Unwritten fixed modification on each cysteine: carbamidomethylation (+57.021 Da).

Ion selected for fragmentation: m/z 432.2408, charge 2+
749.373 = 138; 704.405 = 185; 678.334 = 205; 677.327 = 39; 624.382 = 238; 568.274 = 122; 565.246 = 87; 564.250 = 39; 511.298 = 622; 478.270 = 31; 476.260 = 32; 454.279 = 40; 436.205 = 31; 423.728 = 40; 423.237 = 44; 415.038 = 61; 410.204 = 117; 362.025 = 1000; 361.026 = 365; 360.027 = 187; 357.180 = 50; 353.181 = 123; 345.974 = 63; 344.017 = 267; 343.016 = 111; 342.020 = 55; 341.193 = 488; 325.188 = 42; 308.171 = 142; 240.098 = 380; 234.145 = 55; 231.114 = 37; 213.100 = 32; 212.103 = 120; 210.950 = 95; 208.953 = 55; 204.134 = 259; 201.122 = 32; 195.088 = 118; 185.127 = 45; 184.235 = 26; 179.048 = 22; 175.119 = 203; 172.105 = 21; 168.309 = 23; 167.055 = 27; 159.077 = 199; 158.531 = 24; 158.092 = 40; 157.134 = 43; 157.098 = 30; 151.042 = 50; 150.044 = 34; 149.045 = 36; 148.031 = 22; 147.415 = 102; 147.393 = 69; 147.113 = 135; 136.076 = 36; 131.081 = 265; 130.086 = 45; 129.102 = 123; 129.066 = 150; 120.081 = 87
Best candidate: [-18.0106]-EQLGIHGK
Confidence in the match: likely, 70%
Precursor neutral mass: 862.467 Da
Labelled peaks: 129.102: y1-H2O, 130.086: y1-NH3, 147.113: y1, 204.134: y2, 212.103: a2, 240.098: b2, 308.171: internal-GIH, 325.188: a3, 341.193: y3, 353.181: b3, 410.204: b4, 423.237: p-H2O 2+, 423.728: p-NH3 2+, 454.279: y4, 511.298: y5, 624.382: y6

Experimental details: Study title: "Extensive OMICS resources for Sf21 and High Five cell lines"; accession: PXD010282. Species in the dataset: Spodoptera frugiperda and Trichoplusia ni. Sample details: strain: High Five; material: cells; extract: tryptic peptides, high pH reversed-phase prefractionated; method: MaxQuant Andromeda peak list, HCD FTMS. Protease: trypsin. Charge deconvolution was applied to those fragments whose charge was readable.